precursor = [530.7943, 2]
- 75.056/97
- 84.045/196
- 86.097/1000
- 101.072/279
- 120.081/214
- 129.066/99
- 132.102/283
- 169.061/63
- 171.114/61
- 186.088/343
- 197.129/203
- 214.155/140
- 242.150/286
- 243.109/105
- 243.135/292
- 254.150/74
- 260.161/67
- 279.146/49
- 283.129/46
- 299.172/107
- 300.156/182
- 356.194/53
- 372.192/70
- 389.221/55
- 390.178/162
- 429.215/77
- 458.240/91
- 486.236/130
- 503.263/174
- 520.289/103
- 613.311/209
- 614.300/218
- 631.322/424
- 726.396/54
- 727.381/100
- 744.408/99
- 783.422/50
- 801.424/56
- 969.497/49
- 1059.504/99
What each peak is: 132.102 -> y1 +I | 260.161 -> y2 +Q | 242.150 -> b2 +QL | 389.221 -> b3 +F | 503.263 -> b5 +GG | 631.322 -> b6 +Q | 744.408 -> b7 +L | 801.424 -> b8 +G | 243.135 -> y2-NH3 | 299.172 -> y3-H2O | 300.156 -> y3-NH3 | 372.192 -> b3-NH3 | 429.215 -> b4-NH3 | 486.236 -> b5-NH3 | 613.311 -> b6-H2O | 614.300 -> b6-NH3 | 726.396 -> b7-H2O | 727.381 -> b7-NH3 | 783.422 -> b8-H2O | 101.072 -> a1 | 214.155 -> a2 | 171.114 -> int LG | 186.088 -> int GQ | 243.109 -> int GGQ | 356.194 -> int GGQL | 390.178 -> int FGGQ | 84.045 -> imm(Q-NH3) | 86.097 -> imm(L/I) | 120.081 -> imm(F)
Best candidate: QLFGGQLGQI
Match probability: 99%
Also possible: none
Modifications: none | Chemical formula: C48H77N13O14 | Theoretical neutral mass: 1059.5713 Da | Mass error: +2.6 ppm | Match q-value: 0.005 | Species: Homo sapiens | Measured neutral mass: 1059.574 Da | Order not fixed by the main ion series: Q1-L2

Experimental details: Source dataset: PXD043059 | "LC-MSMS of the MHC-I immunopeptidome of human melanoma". Sample source (organism): Homo sapiens. Sample preparation did not include digestion with a protease. For these measurements the instrument was orbitrap.